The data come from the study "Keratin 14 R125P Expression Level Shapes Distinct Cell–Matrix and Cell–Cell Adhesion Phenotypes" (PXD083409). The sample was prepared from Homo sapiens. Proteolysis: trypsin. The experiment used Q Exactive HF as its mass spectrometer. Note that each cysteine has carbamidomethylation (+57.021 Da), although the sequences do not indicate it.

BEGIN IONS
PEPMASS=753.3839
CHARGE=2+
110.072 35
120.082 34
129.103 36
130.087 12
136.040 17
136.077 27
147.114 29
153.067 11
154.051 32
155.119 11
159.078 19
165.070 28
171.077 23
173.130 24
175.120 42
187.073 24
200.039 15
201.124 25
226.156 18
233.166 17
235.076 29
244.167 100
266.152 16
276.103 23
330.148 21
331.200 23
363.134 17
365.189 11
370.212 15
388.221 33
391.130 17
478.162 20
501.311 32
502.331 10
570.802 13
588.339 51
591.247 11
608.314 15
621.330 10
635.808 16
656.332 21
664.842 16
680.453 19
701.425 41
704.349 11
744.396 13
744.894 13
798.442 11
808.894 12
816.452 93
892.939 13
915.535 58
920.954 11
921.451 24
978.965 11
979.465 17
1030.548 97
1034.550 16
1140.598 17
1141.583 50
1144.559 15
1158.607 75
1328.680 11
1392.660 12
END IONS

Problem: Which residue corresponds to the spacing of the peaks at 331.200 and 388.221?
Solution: The residue matching the gap of 57.021 is glycine (G), residue mass 57.021.

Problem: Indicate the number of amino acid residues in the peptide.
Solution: Residue count: 14.

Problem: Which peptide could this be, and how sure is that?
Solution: ISM[+15.9949]QDVDLSLGSPK - 0.99

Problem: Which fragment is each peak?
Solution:
129.10,y1-H2O
130.09,y1-NH3
147.11,y1
173.13,a2
201.12,b2
226.16,y2-H2O
235.08,int(SM[+15.9949])
244.17,y2
276.10,int(M[+15.9949]Q)
330.15,b3-H2O
331.20,y3
363.13,int(SM[+15.9949]Q)
370.21,y4-H2O
388.22,y4
391.13,int(M[+15.9949]QD)
478.16,int(SM[+15.9949]QD)
501.31,y5
570.80,y11-H2O(2+)
588.34,y6
591.25,b5
701.43,y7
798.44,y8-H2O
816.45,y8
1030.55,y10
1140.60,y11-H2O
1141.58,y11-NH3
1158.61,y11
1328.68,y13-CH4SO